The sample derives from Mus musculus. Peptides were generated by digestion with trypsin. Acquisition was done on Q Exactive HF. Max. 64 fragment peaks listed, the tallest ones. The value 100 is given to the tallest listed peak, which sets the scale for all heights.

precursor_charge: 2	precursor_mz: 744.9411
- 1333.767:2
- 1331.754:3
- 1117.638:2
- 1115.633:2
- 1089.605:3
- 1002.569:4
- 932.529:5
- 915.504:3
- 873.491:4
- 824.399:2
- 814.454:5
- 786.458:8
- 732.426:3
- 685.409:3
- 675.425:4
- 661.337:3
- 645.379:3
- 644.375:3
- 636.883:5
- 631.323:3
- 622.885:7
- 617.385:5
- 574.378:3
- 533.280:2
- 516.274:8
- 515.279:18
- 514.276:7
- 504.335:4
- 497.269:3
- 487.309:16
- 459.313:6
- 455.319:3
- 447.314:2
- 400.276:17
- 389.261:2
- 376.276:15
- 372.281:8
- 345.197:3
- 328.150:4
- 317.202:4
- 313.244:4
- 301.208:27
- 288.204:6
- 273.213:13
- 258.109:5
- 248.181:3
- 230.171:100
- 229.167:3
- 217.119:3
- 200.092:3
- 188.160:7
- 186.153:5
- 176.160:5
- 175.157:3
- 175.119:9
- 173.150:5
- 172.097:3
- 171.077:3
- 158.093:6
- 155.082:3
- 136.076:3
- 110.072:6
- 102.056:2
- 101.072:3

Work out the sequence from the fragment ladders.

For the precursor at m/z 744.9411 in charge state 2+, the neutral mass is 1487.868 Da.

The y-ion series, read from the C-terminus, with a start of 19.018 (water plus a proton):
y2 217.119: +198.101 = tentatively P + T, order unknown
y3 574.378: +357.259 = K(+229.16)
y4 675.425: +101.047 = T
y? 1002.569: +327.144 = residues not identified by this step
y? 1089.605: +87.036 = S
From the last y ion up to MH+: 399.27 = tentatively A + V, or G + L/I, after taking off the terminal +229.16, order unknown

b series (read from the N-terminus; start 1.007, a proton):
b1 301.208: +300.201 = A with the terminal +229.16
b2 400.276: +99.068 = V
b3 487.309: +87.033 = S
b5 685.409: +198.100 = tentatively P + T, order unknown
b6 814.454: +129.045 = E
b7 915.504: +101.050 = T
Gap between the last b ion and the whole peptide (MH+, less water): 555.36 = residues not identified by this step

Partial sequence: (tmt)-AVS(198.100 Da)ETK(tmt)(198.101 Da).

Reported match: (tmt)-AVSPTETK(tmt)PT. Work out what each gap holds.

198.100 Da is PT, whose residues add up to 198.100.
198.101 Da is PT, whose residues add up to 198.100.
The peptide's calculated mass is 1487.860 Da.

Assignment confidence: 99%
Peak assignments:
| m/z | ion |
|---|---|
| 217.119 | y_2 |
| 574.378 | y_3 |
| 675.425 | y_4 |
| 1002.569 | y_7 |
| 1089.605 | y_8 |
| 301.208 | b_1 |
| 400.276 | b_2 |
| 487.309 | b_3 |
| 685.409 | b_5 |
| 814.454 | b_6 |
| 915.504 | b_7 |
| 636.883 | b_8^2+ |
| 102.056 | y_1-H2O |
| 786.458 | y_5-H2O |
| 273.213 | a_1 |
| 372.281 | a_2 |
| 459.313 | a_3 |
| 328.150 | internal-PTE |
| 230.171 | cleaved tag |